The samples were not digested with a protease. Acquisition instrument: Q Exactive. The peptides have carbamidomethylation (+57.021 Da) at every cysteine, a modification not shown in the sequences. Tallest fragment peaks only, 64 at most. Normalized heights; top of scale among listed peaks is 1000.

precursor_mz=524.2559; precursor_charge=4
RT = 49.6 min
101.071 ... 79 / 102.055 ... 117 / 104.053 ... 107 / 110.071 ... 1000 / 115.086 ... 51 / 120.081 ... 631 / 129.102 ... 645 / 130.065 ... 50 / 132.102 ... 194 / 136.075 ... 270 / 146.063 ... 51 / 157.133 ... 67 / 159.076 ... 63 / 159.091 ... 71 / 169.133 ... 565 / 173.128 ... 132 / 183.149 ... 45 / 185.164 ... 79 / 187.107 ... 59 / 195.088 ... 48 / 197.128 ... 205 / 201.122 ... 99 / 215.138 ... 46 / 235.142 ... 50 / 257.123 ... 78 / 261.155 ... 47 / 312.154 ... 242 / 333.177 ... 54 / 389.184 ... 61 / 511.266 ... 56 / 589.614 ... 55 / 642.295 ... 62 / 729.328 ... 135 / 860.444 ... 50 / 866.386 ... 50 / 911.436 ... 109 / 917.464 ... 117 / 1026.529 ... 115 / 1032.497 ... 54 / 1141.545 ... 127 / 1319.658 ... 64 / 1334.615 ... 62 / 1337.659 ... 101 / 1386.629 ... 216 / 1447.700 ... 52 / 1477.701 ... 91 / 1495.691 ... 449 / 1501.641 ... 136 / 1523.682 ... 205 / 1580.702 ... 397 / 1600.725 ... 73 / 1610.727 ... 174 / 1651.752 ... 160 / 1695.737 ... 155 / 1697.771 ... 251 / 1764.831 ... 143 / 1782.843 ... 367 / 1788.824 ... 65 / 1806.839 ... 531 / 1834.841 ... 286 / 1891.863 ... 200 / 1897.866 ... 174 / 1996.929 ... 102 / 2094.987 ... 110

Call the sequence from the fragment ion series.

The precursor ion at m/z 524.2559 carries charge 4+, so its neutral mass is 2092.994 Da.

Series: y; read from: C-terminus; start: water plus a proton (19.018):
y1 132.102: +113.084 = L/I
y(n) 511.266: +379.164 = a gap, left open
y(n) 642.295: +131.029 = M
y(n) 729.328: +87.033 = S
y(n) 866.386: +137.058 = H
y(n) 1782.843: +916.457 = a gap, left open
y(n) 1897.866: +115.023 = D
y(n) 1996.929: +99.063 = V
Delta mass, final y ion to intact peptide (MH+): 97.07 = P

Stepping through the b ions from the N-terminus, beginning from a proton (1.007):
b2 197.128: +196.121 = maybe P + V; order not shown
b3 312.154: +115.026 = D
b(n) 911.436: +599.282 = a gap, left open
b(n) 1697.771: +786.335 = a gap, left open
b(n) 1834.841: +137.070 = H
b(n) 1891.863: +57.022 = G
Last b ion to whole peptide (MH+, less water): 184.13 = maybe A + L/I; order not shown

b 911.436 plus y 866.386 differs from the neutral mass plus two protons by 317.19 = a gap, left open
b 1697.771 plus y 511.266 differs from the neutral mass plus two protons by 114.03 = possibly N, or G + G
b 1891.863 plus y 132.102 differs from the neutral mass plus two protons by 71.04 = A

Sequence with mass gaps: PVD(599.282 Da)(317.19 Da)HSM(114.03 Da)HGAL. L = Leu or Ile.

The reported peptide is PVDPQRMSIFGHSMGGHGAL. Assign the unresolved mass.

PQRMS accounts for the 599.282 gap (calc. 599.285).
IFG accounts for the 317.19 gap (calc. 317.174).
GG accounts for the 114.03 gap (calc. 114.043).
Whole peptide: calculated 2092.993 Da, measured 2092.994.

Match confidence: 0.99
Interpreted peaks:
| m/z | ion |
|---|---|
| 101.071 | Imm-Q |
| 104.053 | Imm-M |
| 110.071 | Imm-H |
| 120.081 | Imm-F |
| 132.102 | y1 |
| 169.133 | a2 |
| 173.128 | SI-CO internal |
| 195.088 | GH internal |
| 197.128 | b2 |
| 201.122 | SI internal |
| 312.154 | b3 |
| 511.266 | y6 |
| 642.295 | y7 |
| 729.328 | y8 |
| 866.386 | y9 |
| 911.436 | b8 |
| 1697.771 | b16 |
| 1764.831 | y17-H2O |
| 1782.843 | y17 |
| 1806.839 | a17 |
| 1834.841 | b17 |
| 1891.863 | b18 |
| 1897.866 | y18 |
| 1996.929 | y19 |